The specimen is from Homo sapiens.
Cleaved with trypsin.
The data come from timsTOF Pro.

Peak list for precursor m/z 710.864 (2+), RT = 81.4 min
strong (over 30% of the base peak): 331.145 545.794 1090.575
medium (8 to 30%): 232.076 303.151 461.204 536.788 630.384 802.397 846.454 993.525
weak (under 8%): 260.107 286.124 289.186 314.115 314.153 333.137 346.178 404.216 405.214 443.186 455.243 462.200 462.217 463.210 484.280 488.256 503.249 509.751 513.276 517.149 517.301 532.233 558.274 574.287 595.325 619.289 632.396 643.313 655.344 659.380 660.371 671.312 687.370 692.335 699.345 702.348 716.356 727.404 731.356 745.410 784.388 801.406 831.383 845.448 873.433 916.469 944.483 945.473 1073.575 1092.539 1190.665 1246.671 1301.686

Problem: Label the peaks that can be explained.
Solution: 289.186 [y3] | 404.216 [y4] | 517.301 [y5] | 630.384 [y6] | 745.410 [y7] | 846.454 [y8] | 993.525 [y9] | 1090.575 [y10] | 545.794 [y10²⁺] | 595.325 [y11²⁺] | 1246.671 [y12] | 232.076 [b2] | 331.145 [b3] | 727.404 [y7-H2O] | 488.256 [y9-H2O²⁺] | 536.788 [y10-H2O²⁺] | 303.151 [a3] | 702.348 [p-NH3²⁺] | 346.178 [PFT internal] | 461.204 [PFTD internal] | 574.287 [PFTDL internal] | 687.370 [PFTDLL internal]

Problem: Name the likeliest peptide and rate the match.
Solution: C(+71.04)GVPFTDLLDAAK - 99%

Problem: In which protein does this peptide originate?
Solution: AMP deaminase 2 (AMPD2, Q01433), residues 176 to 188.

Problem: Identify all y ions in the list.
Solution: y3, y4, y5, y6, y7, y8, y9, y10, y11 and y12.